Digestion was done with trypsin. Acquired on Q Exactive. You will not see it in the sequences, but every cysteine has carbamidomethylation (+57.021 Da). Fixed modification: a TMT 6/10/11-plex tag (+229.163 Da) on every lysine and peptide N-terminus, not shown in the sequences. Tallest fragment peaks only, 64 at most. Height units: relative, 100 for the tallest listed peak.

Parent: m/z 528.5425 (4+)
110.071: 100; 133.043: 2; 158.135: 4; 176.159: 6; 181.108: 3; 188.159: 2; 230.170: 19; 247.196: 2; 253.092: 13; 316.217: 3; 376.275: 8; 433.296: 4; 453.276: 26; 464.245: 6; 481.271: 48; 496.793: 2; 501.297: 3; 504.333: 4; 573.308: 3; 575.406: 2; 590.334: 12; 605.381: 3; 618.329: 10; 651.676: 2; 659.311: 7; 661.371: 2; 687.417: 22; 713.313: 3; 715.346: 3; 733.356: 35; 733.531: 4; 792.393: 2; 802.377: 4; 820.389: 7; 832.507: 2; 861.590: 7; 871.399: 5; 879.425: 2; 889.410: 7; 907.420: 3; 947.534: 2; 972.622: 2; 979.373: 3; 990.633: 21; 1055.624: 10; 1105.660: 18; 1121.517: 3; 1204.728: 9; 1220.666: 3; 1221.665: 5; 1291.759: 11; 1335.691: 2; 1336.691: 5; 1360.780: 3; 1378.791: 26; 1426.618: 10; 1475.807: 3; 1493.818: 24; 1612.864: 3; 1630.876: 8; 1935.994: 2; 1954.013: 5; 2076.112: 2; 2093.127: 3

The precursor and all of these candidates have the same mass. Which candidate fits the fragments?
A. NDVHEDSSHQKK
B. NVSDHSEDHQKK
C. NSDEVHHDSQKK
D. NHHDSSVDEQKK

D, which is NHHDSSVDEQKK. Count the b and y ions that match: 3 for A, 3 for B, 3 for C and 16 for D.

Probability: 99%
Assignments: 110.071: imm(H); 230.170: tag ion; 253.092: int HD; 316.217: a1; 376.275: y1; 453.276: a2; 464.245: b2-NH3; 481.271: b2; 590.334: a3; 618.329: b3; 715.346: b4-H2O; 733.356: b4; 733.531: y2; 792.393: a5; 802.377: b5-H2O; 820.389: b5; 861.590: y3; 879.425: a6; 889.410: b6-H2O; 907.420: b6; 972.622: y4-H2O; 990.633: y4; 1105.660: y5; 1121.517: b8; 1204.728: y6; 1291.759: y7; 1360.780: y8-H2O; 1378.791: y8; 1475.807: y9-H2O; 1493.818: y9; 1612.864: y10-H2O; 1630.876: y10